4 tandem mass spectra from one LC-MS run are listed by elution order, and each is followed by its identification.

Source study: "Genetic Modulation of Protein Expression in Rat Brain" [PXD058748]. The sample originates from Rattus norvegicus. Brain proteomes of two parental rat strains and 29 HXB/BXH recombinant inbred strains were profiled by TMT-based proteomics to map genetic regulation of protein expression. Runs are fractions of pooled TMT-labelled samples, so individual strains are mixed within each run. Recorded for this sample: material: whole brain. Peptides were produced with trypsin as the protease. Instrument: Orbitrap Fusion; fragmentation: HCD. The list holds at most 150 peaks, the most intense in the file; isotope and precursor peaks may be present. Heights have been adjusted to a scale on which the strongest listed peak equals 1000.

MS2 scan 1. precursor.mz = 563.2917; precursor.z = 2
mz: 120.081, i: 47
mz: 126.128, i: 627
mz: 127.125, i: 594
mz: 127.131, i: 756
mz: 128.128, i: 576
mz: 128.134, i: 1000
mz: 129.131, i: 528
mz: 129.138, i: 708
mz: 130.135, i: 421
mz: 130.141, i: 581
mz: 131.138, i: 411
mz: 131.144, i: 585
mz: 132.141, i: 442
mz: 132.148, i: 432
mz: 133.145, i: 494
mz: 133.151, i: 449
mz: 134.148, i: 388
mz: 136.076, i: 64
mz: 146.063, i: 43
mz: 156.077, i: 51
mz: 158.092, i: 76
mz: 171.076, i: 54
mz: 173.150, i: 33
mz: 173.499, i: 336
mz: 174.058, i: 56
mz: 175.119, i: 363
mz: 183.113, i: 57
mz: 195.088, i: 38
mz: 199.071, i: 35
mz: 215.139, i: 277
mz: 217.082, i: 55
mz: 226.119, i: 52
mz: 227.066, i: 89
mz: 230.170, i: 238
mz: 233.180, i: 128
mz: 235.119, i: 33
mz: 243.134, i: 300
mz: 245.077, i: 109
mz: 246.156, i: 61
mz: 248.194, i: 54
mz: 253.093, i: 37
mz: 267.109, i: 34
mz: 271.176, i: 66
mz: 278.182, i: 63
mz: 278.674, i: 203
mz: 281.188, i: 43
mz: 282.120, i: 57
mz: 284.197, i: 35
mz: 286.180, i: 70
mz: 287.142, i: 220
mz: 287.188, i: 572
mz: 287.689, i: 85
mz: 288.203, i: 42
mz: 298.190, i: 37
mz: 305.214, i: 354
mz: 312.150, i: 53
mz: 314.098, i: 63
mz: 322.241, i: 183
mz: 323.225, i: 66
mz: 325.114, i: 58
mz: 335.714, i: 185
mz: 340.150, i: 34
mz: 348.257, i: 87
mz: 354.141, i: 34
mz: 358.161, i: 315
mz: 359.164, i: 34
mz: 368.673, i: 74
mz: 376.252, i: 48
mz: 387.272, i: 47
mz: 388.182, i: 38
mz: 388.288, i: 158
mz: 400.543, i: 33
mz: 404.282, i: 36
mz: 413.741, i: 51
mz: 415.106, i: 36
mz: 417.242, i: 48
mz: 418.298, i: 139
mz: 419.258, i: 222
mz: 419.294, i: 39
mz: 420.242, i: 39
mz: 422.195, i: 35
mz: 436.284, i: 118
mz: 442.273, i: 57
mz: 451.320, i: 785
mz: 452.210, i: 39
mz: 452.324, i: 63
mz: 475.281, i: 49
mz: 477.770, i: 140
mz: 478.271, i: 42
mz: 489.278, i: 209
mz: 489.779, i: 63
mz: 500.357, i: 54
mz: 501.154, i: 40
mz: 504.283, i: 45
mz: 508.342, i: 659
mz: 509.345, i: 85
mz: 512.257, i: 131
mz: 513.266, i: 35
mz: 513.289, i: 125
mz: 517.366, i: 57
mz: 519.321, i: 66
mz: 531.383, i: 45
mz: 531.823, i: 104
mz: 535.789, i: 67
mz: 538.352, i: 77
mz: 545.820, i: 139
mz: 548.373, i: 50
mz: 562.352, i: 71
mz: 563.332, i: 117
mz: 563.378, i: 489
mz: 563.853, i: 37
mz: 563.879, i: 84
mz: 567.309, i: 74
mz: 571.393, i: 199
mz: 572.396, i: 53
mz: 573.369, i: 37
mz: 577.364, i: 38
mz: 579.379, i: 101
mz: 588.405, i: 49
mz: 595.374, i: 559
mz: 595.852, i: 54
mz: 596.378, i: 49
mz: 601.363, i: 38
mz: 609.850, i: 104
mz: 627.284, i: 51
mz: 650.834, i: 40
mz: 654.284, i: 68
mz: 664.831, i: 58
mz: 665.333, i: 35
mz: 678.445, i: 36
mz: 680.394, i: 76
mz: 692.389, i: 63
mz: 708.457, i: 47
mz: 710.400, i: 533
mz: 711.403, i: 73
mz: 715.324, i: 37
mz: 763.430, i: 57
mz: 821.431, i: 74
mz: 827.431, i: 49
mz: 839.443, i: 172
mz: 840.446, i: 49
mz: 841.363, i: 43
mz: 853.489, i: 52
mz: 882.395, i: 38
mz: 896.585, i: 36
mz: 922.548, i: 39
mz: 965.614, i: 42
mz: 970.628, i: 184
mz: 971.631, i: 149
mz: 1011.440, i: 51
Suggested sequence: [+42.0106]-MIEDSGK[+304.2071]
Chance of being right: 99%
Fragment annotation:
126.128 → tag reporter
127.125 → tag reporter
127.131 → tag reporter
128.128 → tag reporter
128.134 → tag reporter
129.131 → tag reporter
129.138 → tag reporter
130.135 → tag reporter
130.141 → tag reporter
131.138 → tag reporter
131.144 → tag reporter
132.141 → tag reporter
132.148 → tag reporter
133.145 → tag reporter
133.151 → tag reporter
134.148 → tag reporter
146.063 → a1+
174.058 → b1+
287.142 → b2+
305.214 → cleaved tag
340.150 → int(IED-H2O)
358.161 → int(IED)
359.164 → int(IED) isotope
451.320 → y1+
452.324 → y1+ isotope
508.342 → y2+
509.345 → y2+ isotope
577.364 → y3-H2O+
595.374 → y3+
596.378 → y3+ isotope
692.389 → y4-H2O+
710.400 → y4+
711.403 → y4+ isotope
821.431 → y5-H2O+
839.443 → y5+
840.446 → y5+ isotope

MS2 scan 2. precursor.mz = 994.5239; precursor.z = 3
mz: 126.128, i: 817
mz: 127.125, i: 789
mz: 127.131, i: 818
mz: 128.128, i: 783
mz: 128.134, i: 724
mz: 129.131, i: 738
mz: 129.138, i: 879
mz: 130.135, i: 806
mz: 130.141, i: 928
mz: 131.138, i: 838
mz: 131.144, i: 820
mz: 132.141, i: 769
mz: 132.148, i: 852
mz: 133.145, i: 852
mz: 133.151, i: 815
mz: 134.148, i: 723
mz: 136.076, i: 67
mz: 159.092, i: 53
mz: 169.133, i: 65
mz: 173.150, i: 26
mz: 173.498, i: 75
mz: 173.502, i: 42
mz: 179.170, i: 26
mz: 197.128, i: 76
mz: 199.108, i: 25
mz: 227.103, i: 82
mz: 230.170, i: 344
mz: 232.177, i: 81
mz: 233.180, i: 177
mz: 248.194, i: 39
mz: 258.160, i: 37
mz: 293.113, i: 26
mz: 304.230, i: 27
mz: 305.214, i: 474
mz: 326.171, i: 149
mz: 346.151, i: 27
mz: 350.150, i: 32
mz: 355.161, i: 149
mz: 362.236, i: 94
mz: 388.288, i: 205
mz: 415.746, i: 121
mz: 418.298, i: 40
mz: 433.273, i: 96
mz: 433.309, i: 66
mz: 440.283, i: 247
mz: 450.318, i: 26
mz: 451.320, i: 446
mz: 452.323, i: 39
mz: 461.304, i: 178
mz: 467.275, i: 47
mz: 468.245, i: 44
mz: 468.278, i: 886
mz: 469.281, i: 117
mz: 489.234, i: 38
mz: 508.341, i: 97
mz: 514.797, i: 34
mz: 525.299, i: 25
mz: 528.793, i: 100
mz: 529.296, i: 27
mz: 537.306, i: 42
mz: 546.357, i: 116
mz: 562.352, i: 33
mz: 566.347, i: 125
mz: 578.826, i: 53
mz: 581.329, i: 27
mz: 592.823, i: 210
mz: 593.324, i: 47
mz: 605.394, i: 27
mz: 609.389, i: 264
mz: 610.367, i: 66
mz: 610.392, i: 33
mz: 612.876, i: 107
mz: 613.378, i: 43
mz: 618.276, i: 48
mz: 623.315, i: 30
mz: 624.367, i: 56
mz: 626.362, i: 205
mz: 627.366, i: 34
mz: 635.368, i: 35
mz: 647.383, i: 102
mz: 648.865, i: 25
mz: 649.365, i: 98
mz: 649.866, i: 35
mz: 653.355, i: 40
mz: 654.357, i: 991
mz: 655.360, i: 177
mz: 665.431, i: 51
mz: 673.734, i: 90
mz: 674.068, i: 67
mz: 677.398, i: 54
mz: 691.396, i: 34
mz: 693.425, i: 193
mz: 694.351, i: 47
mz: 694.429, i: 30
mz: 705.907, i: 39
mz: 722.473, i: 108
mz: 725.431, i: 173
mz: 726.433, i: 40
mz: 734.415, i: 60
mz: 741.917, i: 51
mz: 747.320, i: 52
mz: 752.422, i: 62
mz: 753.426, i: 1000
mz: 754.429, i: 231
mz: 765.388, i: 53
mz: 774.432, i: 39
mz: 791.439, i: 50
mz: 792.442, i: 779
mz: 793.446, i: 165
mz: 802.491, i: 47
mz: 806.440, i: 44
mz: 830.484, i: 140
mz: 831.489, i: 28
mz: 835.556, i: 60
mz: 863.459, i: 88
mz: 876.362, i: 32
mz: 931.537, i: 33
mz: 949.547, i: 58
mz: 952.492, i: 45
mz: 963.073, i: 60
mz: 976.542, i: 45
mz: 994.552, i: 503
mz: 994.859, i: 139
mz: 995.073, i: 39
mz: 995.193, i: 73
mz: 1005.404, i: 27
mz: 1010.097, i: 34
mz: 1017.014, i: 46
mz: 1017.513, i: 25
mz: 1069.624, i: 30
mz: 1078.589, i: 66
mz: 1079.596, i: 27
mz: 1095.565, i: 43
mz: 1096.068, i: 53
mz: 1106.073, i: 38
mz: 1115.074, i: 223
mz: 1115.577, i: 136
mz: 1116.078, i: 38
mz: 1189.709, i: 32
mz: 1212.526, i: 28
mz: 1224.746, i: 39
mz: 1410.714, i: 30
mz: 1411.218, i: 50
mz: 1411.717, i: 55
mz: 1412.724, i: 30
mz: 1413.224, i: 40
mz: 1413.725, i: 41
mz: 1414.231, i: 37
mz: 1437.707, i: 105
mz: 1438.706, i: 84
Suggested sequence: [+304.2071]-YWVPVEYEEEEK[+304.2071]PEDK[+304.2071]
Chance of being right: 99%
Fragment annotation:
126.128 → tag reporter
127.125 → tag reporter
127.131 → tag reporter
128.128 → tag reporter
128.134 → tag reporter
129.131 → tag reporter
129.138 → tag reporter
130.135 → tag reporter
130.141 → tag reporter
131.138 → tag reporter
131.144 → tag reporter
132.141 → tag reporter
132.148 → tag reporter
133.145 → tag reporter
133.151 → tag reporter
134.148 → tag reporter
136.076 → immonium Y
159.092 → immonium W
169.133 → int(VP-CO)
197.128 → int(VP)
199.108 → int(PE-CO)
227.103 → int(PE)
293.113 → int(EY)
305.214 → cleaved tag
326.171 → int(PVE)
433.309 → y1-H2O+
440.283 → a1+
451.320 → y1+
452.323 → y1+ isotope
468.278 → b1+
469.281 → b1+ isotope
489.234 → int(PVEY)
562.352 → int(EK[+304.2071])
566.347 → y2+
612.876 → y5++
613.378 → y5++ isotope
618.276 → int(PVEYE)
626.362 → a2+
627.366 → a2+ isotope
654.357 → b2+
655.360 → b2+ isotope
677.398 → y6++
691.396 → int(EEK[+304.2071])
725.431 → a3+
726.433 → a3+ isotope
741.917 → y7++
747.320 → int(PVEYEE)
753.426 → b3+
754.429 → b3+ isotope
774.432 → y4-H2O+
792.442 → y4+
793.446 → y4+ isotope
806.440 → y8++
931.537 → b5-H2O+
949.547 → b5+
952.492 → y10++
1017.014 → y11++
1017.513 → y11++ isotope
1078.589 → b6+
1079.596 → b6+ isotope
1095.565 → b12++
1096.068 → b12++ isotope
1106.073 → y13-H2O++
1115.074 → y13++
1115.577 → y13++ isotope
1116.078 → y13++ 2nd isotope
1224.746 → y5+

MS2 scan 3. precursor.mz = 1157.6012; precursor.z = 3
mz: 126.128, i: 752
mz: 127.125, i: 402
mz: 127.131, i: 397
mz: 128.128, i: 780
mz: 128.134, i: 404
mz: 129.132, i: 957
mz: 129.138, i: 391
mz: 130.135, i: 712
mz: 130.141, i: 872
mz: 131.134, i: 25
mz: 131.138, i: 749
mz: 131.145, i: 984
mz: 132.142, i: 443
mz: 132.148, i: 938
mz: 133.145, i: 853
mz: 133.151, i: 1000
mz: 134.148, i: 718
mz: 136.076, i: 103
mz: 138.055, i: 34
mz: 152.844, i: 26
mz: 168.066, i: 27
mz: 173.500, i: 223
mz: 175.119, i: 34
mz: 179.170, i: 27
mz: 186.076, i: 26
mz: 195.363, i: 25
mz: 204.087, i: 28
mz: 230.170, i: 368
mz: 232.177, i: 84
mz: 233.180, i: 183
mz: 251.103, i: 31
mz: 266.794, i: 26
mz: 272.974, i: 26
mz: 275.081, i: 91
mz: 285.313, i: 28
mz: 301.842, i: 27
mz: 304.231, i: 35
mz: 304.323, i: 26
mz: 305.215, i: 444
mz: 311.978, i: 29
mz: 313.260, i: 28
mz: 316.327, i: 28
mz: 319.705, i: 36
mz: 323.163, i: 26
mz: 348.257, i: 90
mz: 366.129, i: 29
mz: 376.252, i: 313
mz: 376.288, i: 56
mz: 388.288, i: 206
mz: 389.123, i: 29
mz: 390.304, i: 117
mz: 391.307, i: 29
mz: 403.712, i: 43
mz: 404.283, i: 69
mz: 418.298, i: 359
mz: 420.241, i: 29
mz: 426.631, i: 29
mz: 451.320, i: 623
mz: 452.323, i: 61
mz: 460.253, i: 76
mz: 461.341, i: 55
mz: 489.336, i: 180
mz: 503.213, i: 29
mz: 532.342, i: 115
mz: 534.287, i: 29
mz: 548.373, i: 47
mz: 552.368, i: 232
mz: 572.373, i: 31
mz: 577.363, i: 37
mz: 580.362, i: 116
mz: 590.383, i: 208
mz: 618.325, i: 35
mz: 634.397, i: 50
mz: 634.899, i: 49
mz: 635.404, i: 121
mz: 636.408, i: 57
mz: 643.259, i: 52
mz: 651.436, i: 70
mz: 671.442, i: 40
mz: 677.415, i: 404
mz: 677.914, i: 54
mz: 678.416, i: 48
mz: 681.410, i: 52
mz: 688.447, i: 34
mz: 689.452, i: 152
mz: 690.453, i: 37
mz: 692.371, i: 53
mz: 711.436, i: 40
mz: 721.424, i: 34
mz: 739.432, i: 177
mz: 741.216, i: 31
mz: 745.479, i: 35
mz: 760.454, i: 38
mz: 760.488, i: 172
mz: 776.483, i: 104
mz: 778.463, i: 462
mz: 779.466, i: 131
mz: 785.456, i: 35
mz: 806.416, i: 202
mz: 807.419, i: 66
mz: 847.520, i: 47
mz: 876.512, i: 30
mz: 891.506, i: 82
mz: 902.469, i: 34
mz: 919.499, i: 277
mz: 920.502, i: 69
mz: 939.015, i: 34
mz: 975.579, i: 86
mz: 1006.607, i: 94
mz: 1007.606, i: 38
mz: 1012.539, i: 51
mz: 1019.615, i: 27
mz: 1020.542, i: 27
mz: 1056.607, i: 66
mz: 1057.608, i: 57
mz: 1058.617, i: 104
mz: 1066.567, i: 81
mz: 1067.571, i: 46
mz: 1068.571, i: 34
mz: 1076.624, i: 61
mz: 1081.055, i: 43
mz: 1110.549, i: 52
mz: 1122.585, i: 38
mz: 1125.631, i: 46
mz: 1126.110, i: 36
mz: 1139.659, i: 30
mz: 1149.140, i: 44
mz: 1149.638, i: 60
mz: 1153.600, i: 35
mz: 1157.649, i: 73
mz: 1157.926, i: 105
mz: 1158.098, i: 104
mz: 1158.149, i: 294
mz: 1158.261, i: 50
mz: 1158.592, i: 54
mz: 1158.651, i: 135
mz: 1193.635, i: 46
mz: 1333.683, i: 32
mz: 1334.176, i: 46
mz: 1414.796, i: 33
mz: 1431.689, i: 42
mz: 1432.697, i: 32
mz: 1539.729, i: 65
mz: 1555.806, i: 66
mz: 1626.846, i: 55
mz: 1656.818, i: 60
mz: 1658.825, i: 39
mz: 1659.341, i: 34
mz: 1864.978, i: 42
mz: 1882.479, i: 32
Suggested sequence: [+304.2071]-INC[+57.0215]NIFSYDYSGYGASSGK[+304.2071]PTEK[+304.2071]
Chance of being right: 90%
Fragment annotation:
126.128 → tag reporter
127.125 → tag reporter
127.131 → tag reporter
128.128 → tag reporter
128.134 → tag reporter
129.132 → tag reporter
129.138 → tag reporter
130.135 → tag reporter
130.141 → tag reporter
131.134 → tag reporter
131.138 → tag reporter
131.145 → tag reporter
132.142 → tag reporter
132.148 → tag reporter
133.145 → tag reporter
133.151 → tag reporter
134.148 → tag reporter
136.076 → immonium Y
305.215 → cleaved tag
366.129 → int(SYD)
389.123 → int(NC[+57.0215]N)
390.304 → a1+
391.307 → a1+ isotope
418.298 → b1+
451.320 → y1+
452.323 → y1+ isotope
532.342 → b2+
577.363 → int(SGK[+304.2071])
580.362 → y2+
634.397 → y6++
634.899 → y6++ isotope
681.410 → y3+
692.371 → b3+
721.424 → y8++
760.454 → y4-H2O+
778.463 → y4+
779.466 → y4+ isotope
785.456 → y10++
806.416 → b4+
807.419 → b4+ isotope
891.506 → a5+
902.469 → b5-NH3+
919.499 → b5+
920.502 → b5+ isotope
939.015 → y13++
1020.542 → y14++
1066.567 → b6+
1067.571 → b6+ isotope
1068.571 → b6+ 2nd isotope
1153.600 → b7+
1431.689 → b9+
1432.697 → b9+ isotope

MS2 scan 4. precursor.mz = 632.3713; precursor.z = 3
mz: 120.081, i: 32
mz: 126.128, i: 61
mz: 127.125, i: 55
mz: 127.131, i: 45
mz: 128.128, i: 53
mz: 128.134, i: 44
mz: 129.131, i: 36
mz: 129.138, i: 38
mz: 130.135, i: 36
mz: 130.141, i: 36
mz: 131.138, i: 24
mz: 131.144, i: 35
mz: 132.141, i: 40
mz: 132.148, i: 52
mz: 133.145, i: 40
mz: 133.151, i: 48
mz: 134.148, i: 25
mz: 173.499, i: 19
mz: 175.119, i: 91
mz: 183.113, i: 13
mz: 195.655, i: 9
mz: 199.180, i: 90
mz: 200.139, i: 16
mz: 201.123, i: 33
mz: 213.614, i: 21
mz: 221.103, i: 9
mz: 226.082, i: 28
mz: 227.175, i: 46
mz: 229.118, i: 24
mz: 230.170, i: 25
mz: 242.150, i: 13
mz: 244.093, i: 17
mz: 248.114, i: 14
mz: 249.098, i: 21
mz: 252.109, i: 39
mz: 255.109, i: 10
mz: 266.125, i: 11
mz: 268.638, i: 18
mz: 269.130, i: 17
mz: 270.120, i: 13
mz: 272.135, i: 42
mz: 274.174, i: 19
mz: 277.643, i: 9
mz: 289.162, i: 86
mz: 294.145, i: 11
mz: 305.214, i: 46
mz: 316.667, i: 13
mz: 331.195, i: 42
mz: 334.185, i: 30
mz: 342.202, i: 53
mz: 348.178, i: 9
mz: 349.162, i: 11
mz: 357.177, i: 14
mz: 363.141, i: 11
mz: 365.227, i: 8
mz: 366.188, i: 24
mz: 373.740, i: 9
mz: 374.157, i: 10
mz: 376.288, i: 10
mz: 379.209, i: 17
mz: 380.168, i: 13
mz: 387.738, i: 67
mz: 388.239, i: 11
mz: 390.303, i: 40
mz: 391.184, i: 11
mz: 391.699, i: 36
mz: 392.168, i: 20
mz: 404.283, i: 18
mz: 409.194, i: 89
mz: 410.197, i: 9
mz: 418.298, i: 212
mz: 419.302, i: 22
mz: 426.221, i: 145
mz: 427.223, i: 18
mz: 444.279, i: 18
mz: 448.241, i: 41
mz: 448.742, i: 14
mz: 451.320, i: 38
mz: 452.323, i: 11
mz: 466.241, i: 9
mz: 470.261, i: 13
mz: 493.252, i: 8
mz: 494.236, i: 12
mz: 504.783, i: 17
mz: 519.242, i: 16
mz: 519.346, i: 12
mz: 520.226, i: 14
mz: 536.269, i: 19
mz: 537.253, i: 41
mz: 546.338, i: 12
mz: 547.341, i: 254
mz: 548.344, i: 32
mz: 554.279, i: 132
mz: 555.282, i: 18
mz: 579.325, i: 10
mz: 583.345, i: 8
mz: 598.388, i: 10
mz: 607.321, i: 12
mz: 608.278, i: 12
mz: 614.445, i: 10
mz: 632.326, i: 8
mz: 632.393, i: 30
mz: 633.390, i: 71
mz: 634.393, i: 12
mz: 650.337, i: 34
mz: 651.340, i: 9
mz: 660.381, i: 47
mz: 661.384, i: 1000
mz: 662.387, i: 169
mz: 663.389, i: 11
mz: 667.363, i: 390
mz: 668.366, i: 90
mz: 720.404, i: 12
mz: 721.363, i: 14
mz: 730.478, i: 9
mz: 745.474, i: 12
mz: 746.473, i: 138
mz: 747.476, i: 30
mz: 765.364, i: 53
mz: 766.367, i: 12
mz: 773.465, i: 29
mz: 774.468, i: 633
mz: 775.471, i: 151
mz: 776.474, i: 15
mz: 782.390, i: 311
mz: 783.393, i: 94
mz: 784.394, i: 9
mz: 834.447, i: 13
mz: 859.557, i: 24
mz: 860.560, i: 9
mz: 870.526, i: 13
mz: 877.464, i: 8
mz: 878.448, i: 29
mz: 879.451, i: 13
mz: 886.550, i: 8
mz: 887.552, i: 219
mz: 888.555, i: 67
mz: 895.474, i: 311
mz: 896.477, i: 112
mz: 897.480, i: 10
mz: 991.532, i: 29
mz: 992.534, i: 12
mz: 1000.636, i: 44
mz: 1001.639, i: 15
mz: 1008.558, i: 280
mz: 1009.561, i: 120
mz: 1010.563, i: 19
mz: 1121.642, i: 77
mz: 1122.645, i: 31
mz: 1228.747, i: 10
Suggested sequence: [+304.2071]-LENLLLLDLQHNR
Chance of being right: 99%
Fragment annotation:
126.128 → tag reporter
127.125 → tag reporter
127.131 → tag reporter
128.128 → tag reporter
128.134 → tag reporter
129.131 → tag reporter
129.138 → tag reporter
130.135 → tag reporter
130.141 → tag reporter
131.138 → tag reporter
131.144 → tag reporter
132.141 → tag reporter
132.148 → tag reporter
133.145 → tag reporter
133.151 → tag reporter
134.148 → tag reporter
175.119 → y1+
199.180 → int(LL-CO)
201.123 → int(LD-CO)
213.614 → y3++
226.082 → int(EN-H2O)
227.175 → int(LL)
229.118 → int(LD)
242.150 → int(LQ)
244.093 → int(EN)
252.109 → int(HN)
266.125 → int(QH)
269.130 → y4-NH3++
272.135 → y2-NH3+
277.643 → y4++
289.162 → y2+
305.214 → cleaved tag
334.185 → y5++
342.202 → int(LLD)
357.177 → int(ENL)
379.209 → int(LQH)
380.168 → int(QHN)
390.303 → a1+
391.699 → y6++
409.194 → y3-NH3+
410.197 → y3-NH3+ isotope
418.298 → b1+
419.302 → b1+ isotope
426.221 → y3+
427.223 → y3+ isotope
448.241 → y7++
448.742 → y7++ isotope
470.261 → int(ENLL)
493.252 → int(LQHN)
494.236 → int(DLQH)
504.783 → y8++
519.346 → a2+
536.269 → y4-H2O+
537.253 → y4-NH3+
547.341 → b2+
548.344 → b2+ isotope
554.279 → y4+
555.282 → y4+ isotope
650.337 → y5-NH3+
651.340 → y5-NH3+ isotope
661.384 → b3+
662.387 → b3+ isotope
663.389 → b3+ 2nd isotope
667.363 → y5+
668.366 → y5+ isotope
746.473 → a4+
747.476 → a4+ isotope
765.364 → y6-NH3+
766.367 → y6-NH3+ isotope
774.468 → b4+
775.471 → b4+ isotope
776.474 → b4+ 2nd isotope
782.390 → y6+
783.393 → y6+ isotope
784.394 → y6+ 2nd isotope
859.557 → a5+
860.560 → a5+ isotope
870.526 → b5-NH3+
877.464 → y7-H2O+
878.448 → y7-NH3+
879.451 → y7-NH3+ isotope
887.552 → b5+
888.555 → b5+ isotope
895.474 → y7+
896.477 → y7+ isotope
897.480 → y7+ 2nd isotope
991.532 → y8-NH3+
992.534 → y8-NH3+ isotope
1000.636 → b6+
1001.639 → b6+ isotope
1008.558 → y8+
1009.561 → y8+ isotope
1010.563 → y8+ 2nd isotope
1121.642 → y9+
1122.645 → y9+ isotope
1228.747 → b8+